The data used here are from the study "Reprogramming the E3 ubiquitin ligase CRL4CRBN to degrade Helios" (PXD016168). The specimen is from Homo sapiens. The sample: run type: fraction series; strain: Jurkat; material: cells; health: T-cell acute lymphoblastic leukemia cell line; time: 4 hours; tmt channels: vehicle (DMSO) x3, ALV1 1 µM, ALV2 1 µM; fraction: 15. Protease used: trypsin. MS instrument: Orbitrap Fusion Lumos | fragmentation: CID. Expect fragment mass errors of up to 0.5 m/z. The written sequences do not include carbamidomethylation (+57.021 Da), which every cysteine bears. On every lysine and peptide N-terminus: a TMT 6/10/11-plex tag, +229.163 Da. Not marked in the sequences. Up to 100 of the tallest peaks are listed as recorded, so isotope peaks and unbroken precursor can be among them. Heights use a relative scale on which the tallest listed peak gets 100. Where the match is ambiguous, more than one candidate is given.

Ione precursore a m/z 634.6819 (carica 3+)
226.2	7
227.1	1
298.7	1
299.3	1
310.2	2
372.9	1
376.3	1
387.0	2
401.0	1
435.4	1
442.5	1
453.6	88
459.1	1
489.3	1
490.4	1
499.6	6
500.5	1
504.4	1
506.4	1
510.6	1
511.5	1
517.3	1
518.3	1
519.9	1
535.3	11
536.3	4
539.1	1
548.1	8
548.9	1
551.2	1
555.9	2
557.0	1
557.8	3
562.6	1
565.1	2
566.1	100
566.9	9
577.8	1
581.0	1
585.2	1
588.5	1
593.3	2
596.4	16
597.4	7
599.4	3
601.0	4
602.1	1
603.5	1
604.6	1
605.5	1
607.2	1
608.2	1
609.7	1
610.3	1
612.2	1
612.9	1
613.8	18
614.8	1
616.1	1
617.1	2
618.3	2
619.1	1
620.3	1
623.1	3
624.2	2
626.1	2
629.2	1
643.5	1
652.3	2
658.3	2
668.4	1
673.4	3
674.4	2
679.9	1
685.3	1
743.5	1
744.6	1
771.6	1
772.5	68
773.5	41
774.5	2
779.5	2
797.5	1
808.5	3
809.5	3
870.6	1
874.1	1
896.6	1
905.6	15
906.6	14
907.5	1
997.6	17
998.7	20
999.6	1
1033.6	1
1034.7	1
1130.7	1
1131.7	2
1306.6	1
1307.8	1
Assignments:
| m/z | ion |
|---|---|
| 596.4 | y5 |
| 808.5 | y7 +PD |
| 905.6 | y8 +P |
| 453.6 | y8++ |
| 566.1 | y10++ +PQ |
| 673.4 | b5 |
| 772.5 | b6 +V |
| 387.0 | b6++ |
| 997.6 | b8 +PQ |
| 548.1 | b9++ +P |
| 599.4 | b4-NH3 |
| 597.4 | y5 13C |
| 773.5 | b6 13C |
Matches:
1) AVESGVPQPPDPPVQR 0.90
Error: +1.5 ppm
Intensity explained: 67%
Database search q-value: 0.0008
Protein's organism: Homo sapiens
Order taken from the database: A1-G5, P7-Q8, P10-D11, P12-R16